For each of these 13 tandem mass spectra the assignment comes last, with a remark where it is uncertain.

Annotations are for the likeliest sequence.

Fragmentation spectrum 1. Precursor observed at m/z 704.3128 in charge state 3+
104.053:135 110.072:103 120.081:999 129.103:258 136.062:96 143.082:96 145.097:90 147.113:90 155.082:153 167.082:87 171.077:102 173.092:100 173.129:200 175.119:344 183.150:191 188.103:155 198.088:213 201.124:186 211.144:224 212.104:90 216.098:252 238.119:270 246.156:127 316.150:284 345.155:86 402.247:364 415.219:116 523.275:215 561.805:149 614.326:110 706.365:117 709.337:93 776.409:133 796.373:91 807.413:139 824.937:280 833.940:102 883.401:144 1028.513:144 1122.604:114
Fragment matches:
175.12	y1
523.28	y4
709.34	y6
796.37	y7
883.40	y8
173.09	b2
155.08	b2-H2O
145.10	a2
104.05	imm. M
110.07	imm. H
Putative peptide: ATTMPLLTS[Phospho]TMSSGEPNHR (prob. 35%) or ATTMPLLT[Phospho]STMSSGEPNHR (prob. 20%) or ATTMPLLTST[Phospho]MSSGEPNHR (prob. 20%) or ATT[Phospho]MPLLTSTMSSGEPNHR (prob. 15%)
The site of the modification is ambiguous.

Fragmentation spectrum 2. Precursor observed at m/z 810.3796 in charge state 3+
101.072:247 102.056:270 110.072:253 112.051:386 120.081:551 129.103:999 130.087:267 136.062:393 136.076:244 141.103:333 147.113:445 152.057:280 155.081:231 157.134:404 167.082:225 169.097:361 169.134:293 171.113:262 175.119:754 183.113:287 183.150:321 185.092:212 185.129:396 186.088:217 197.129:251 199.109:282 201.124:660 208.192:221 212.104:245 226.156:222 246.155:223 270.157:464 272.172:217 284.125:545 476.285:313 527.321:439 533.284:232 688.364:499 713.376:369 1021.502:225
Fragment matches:
175.12	y1
476.29	y4
688.36	y6
226.16	b2
Putative peptide: KPSIAPSTTSTNLDM[Oxidation]T[Phospho]PDSLTR (prob. 25%) or KPS[Phospho]IAPSTTSTNLDM[Oxidation]TPDSLTR (prob. 10%) or KPSIAPS[Phospho]TTSTNLDM[Oxidation]TPDSLTR (prob. 10%)
The site of the modification is ambiguous.

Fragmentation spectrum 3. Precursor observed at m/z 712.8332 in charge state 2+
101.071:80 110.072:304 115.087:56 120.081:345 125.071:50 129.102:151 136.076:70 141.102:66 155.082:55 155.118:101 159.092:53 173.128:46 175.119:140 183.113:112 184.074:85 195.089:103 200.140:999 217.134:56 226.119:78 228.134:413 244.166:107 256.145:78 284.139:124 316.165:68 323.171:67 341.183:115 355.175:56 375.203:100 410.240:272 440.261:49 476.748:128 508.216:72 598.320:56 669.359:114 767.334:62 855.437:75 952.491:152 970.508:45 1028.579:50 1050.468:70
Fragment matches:
244.17	y2
508.22	y4
767.33	y7
1050.47	y9
228.13	b2
375.20	b3
129.10	y1-H2O
410.24	y4-H3PO4
598.32	y6-H3PO4
669.36	y7-H3PO4
855.44	y8-H3PO4
952.49	y9-H3PO4
476.75	y9-H3PO4^2
200.14	a2
256.15	internal PW-CO
284.14	internal PW
355.18	internal PWA
120.08	imm. F
159.09	imm. W
Putative peptide: NIFPWATSPS[Phospho]PK (prob. 95%)
Modified residues: phosphorylation on S10; Calculated mass: 1423.6537 Da; Explained intensity: 66%

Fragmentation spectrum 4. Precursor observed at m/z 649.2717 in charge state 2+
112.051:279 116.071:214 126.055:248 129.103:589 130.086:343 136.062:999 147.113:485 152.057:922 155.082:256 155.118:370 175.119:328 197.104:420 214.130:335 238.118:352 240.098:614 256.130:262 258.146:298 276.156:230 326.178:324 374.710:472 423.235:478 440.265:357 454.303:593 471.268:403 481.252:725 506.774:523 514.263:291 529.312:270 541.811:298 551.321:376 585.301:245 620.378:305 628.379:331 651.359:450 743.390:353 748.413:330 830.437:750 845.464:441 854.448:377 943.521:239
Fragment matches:
175.12	y1
471.27	y4
854.45	y8
Putative peptide: MMT[Phospho]PSAQPAQR (prob. 90%)
Modified residues: phosphorylation on T3; Calculated mass: 1296.5356 Da; Explained intensity: 7%

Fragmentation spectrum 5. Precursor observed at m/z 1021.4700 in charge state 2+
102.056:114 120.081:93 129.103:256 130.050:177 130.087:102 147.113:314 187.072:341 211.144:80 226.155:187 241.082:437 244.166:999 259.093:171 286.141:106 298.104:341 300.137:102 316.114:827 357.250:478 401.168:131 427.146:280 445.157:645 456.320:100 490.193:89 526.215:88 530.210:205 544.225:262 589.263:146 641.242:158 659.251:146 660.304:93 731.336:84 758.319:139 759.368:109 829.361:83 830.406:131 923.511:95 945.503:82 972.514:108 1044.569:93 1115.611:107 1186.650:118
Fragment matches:
147.11	y1
244.17	y2
357.25	y3
456.32	y4
130.05	b1
259.09	b2
316.11	b3
445.16	b4
544.23	b5
659.25	b6
758.32	b7
829.36	b8
129.10	y1-H2O
130.09	y1-NH3
226.16	y2-H2O
945.50	y8-H3PO4
1044.57	y9-H3PO4
1115.61	y10-H3PO4
1186.65	y11-H3PO4
241.08	b2-H2O
298.10	b3-H2O
427.15	b4-H2O
526.22	b5-H2O
641.24	b6-H2O
102.06	a1
187.07	internal EG
211.14	internal LP
286.14	internal GEV
401.17	internal GEVD
Putative peptide: [Acetyl]-SEGEVDVAAVS[Phospho]QYEVLPK (prob. 99%)
Modified residues: acetylation on the N-terminus and phosphorylation on S11; Calculated mass: 2040.9293 Da; Explained intensity: 85%

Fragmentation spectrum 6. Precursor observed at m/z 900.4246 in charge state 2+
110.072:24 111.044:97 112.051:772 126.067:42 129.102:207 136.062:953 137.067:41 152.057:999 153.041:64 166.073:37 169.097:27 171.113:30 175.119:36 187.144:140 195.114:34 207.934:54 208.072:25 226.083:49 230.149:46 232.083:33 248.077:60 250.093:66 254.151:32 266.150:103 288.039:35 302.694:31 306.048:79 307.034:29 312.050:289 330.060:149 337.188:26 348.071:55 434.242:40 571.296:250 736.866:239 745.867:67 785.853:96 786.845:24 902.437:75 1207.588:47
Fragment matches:
175.12	y1
571.30	y5
785.85	y16^2
230.15	b2
1207.59	y13-H3PO4
736.87	y16-H3PO4^2
Putative peptide: TKPPAPAPSGSGT[Phospho]PGNQR (prob. 35%) or TKPPAPAPSGS[Phospho]GTPGNQR (prob. 15%) or TKPPAPAPS[Phospho]GSGTPGNQR (prob. 10%)
The site of the modification is ambiguous.

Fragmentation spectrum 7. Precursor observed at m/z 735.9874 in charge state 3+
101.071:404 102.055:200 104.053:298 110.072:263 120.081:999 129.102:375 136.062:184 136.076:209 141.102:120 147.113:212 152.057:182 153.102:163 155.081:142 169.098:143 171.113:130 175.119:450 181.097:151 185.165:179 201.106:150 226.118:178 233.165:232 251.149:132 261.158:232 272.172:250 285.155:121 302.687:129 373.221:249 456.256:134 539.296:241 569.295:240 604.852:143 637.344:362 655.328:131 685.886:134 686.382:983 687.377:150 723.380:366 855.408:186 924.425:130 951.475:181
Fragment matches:
147.11	y1
539.30	y5
723.38	y7
951.48	y9
129.10	y1-H2O
101.07	imm. Q
102.06	imm. E
104.05	imm. M
110.07	imm. H
120.08	imm. F
Putative peptide: SSQPT[Phospho]PTAEEFPMPSPAHSK (prob. 35%) or S[Phospho]SQPTPTAEEFPMPSPAHSK (prob. 10%) or SS[Phospho]QPTPTAEEFPMPSPAHSK (prob. 5%) or SSQPTPT[Phospho]AEEFPMPSPAHSK (prob. 5%)
The site of the modification is ambiguous.

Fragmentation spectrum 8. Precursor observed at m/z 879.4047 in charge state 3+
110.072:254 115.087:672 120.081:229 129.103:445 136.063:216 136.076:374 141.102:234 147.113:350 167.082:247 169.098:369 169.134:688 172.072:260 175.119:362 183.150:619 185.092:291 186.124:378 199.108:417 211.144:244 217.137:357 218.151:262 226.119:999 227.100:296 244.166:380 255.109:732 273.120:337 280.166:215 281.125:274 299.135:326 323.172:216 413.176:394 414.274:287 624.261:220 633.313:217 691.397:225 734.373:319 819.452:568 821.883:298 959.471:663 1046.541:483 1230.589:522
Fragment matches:
175.12	y1
633.31	y5
959.47	y8
1230.59	y11
821.88	y15^2
172.07	b2
273.12	b3
255.11	b3-H2O
281.13	internal PSN-H2O
299.14	internal PSN
413.18	internal PSNN
110.07	imm. H
120.08	imm. F
Putative peptide: GNTLAS[Phospho]IASVPSNNPSSPTQSHFSR (prob. 55%) or GNTLASIAS[Phospho]VPSNNPSSPTQSHFSR (prob. 30%)
The site of the modification is ambiguous.

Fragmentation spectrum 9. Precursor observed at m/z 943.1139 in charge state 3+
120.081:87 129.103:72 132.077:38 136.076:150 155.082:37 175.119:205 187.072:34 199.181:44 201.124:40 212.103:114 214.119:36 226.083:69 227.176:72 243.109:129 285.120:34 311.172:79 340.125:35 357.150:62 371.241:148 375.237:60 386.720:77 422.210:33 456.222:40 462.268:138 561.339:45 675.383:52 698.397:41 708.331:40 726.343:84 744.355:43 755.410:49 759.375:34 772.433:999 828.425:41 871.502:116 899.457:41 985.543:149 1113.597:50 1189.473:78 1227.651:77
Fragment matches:
175.12	y1
375.24	y3
462.27	y4
561.34	y5
675.38	y6
772.43	y7
386.72	y7^2
871.50	y8
985.54	y9
1113.60	y10
1227.65	y11
201.12	b2
755.41	y7-NH3
744.36	b9-H3PO4
155.08	internal PG
212.10	internal PN
214.12	internal VN
243.11	internal NQ
311.17	internal NVP
357.15	internal NQN
456.22	internal VNQN
136.08	imm. Y
Putative peptide: ISGTGSGTT[Phospho]PPGSTYGVNQNVPNVSSLR (prob. 40%) or ISGTGSGT[Phospho]TPPGSTYGVNQNVPNVSSLR (prob. 10%) or ISGTGSGTTPPGS[Phospho]TYGVNQNVPNVSSLR (prob. 10%) or ISGTGS[Phospho]GTTPPGSTYGVNQNVPNVSSLR (prob. 10%)
The site of the modification is ambiguous.

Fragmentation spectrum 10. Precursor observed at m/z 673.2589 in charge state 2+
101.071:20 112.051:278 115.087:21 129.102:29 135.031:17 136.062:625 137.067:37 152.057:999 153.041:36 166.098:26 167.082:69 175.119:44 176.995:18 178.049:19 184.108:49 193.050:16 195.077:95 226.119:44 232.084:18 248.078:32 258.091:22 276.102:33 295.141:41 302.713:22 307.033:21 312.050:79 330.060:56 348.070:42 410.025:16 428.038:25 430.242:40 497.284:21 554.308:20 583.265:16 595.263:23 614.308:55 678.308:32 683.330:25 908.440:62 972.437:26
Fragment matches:
175.12	y1
678.31	y5
276.10	b2
614.31	y5-CH4SO
972.44	y8-H3PO4
258.09	b2-H2O
101.07	a1
Putative peptide: QM[Oxidation]PQS[Phospho]PM[Oxidation]QMR (prob. 50%) or QM[Oxidation]PQS[Phospho]PMQM[Oxidation]R (prob. 40%)
The site of the modification is ambiguous.

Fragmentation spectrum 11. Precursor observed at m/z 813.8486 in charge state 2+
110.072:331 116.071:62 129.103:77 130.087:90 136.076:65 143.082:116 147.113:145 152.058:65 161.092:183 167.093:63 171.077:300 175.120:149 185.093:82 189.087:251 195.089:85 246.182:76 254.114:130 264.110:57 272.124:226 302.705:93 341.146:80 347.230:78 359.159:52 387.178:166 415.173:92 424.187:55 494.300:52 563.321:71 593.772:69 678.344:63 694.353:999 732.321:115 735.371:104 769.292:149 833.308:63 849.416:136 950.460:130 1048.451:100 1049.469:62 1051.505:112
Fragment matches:
147.11	y1
246.18	y2
347.23	y3
494.30	y4
1048.45	y9
189.09	b2
129.10	y1-H2O
130.09	y1-NH3
563.32	y5-H3PO4
678.34	y6-H3PO4
735.37	y7-H3PO4
849.42	y8-H3PO4
950.46	y9-H3PO4
1051.51	y10-H3PO4
171.08	b2-H2O
272.12	b3-H2O
359.16	b4-H2O
161.09	a2
Putative peptide: TSTSTTTNGDS[Phospho]FTVK (prob. 99%)
Modified residues: phosphorylation on S11; Calculated mass: 1625.6822 Da; Explained intensity: 42%

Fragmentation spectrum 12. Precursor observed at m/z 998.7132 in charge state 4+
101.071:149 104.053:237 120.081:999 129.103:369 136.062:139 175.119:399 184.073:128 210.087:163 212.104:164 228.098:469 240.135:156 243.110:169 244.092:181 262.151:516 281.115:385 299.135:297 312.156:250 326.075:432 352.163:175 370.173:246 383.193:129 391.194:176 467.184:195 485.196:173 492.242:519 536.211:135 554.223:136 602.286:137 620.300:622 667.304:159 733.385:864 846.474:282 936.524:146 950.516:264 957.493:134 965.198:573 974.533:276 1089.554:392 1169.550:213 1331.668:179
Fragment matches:
175.12	y1
262.15	y2
391.19	y3
492.24	y4
620.30	y5
733.39	y6
846.47	y7
974.53	y8
1089.55	y9
1331.67	y11
326.08	b3
602.29	y5-H2O
957.49	y8-NH3
228.10	b3-H3PO4
299.14	b4-H3PO4
370.17	b5-H3PO4
485.20	b6-H3PO4
243.11	internal NQ
244.09	internal QD
312.16	internal DPV
383.19	internal PVDA
101.07	imm. Q
104.05	imm. M
Putative peptide: SS[Phospho]AAADSIANSNINTTHLDPVDAAIMNQDQIIQTESR (prob. 45%) or S[Phospho]SAAADSIANSNINTTHLDPVDAAIMNQDQIIQTESR (prob. 30%) or SSAAADSIANS[Phospho]NINTTHLDPVDAAIMNQDQIIQTESR (prob. 5%)
The site of the modification is ambiguous.

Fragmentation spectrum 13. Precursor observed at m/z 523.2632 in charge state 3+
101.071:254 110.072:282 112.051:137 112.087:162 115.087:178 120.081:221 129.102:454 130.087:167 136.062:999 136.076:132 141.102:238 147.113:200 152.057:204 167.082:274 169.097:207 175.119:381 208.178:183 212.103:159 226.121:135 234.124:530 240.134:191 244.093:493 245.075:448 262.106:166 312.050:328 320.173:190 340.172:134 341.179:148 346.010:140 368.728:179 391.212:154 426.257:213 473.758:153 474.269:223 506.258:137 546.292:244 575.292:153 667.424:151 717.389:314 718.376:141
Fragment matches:
147.11	y1
546.29	y6
718.38	y8
129.10	y1-H2O
130.09	y1-NH3
Putative peptide: LKSASS[Phospho]VPATPSTGGK (prob. 35%) or LKSAS[Phospho]SVPATPSTGGK (prob. 10%) or LKS[Phospho]ASSVPATPSTGGK (prob. 10%)
The site of the modification is ambiguous.

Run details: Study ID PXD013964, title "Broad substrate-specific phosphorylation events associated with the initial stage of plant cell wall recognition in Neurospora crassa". Material from Neurospora crassa was analysed. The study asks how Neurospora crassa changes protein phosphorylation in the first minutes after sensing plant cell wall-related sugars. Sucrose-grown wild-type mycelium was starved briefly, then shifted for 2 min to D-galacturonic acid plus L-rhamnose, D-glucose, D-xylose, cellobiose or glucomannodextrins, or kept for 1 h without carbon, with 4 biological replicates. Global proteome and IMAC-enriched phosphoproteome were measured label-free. Digestion: trypsin. MS/MS acquired on Q Exactive.